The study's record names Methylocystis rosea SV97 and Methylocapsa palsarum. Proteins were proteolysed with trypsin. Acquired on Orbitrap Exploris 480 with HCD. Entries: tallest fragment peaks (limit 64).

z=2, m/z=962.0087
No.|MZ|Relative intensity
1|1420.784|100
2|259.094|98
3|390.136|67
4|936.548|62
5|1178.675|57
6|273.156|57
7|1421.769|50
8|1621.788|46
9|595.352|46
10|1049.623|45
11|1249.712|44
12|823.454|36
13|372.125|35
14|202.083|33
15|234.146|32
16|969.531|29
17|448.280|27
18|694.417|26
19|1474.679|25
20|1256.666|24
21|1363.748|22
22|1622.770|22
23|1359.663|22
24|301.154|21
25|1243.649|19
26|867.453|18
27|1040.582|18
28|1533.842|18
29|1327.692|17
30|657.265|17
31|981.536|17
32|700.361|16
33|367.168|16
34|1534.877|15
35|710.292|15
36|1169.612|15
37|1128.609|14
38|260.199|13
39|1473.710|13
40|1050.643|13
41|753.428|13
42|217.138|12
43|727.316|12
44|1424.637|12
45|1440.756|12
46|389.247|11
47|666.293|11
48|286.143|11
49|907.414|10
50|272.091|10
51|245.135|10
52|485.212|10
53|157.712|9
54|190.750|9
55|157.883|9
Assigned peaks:
ion	m/z
ML-CO internal	217.14
y2	234.15
ML internal	245.14
b2	259.09
b3-H2O	372.13
b3	390.14
y4	448.28
b4-H2O	485.21
y5	595.35
b6-NH3	657.27
y6	694.42
b7-H2O	727.32
y7	823.45
y8	936.55
y9	1049.62
y10	1178.68
y11	1249.71
y12	1363.75
y13	1420.78
y14	1533.84
Ranking:
1) EEMLGNAEILEVFTISK	0.90
Formula: C85H139N19O29S | Calculated mass: 1921.9707 Da | Precursor error: +16.7 ppm | Matched intensity: 54% | Backbone bonds with an ion: 13 of 16 | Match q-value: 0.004 | Source protein: Translation initiation factor IF-2 (infB, A0A1I3YTK1) | Location: 787-803 | Protein's organism: Methylocapsa palsarum | Measured neutral mass: 1922.003 Da | Residues whose order the peaks leave open: T14-I15, S16-K17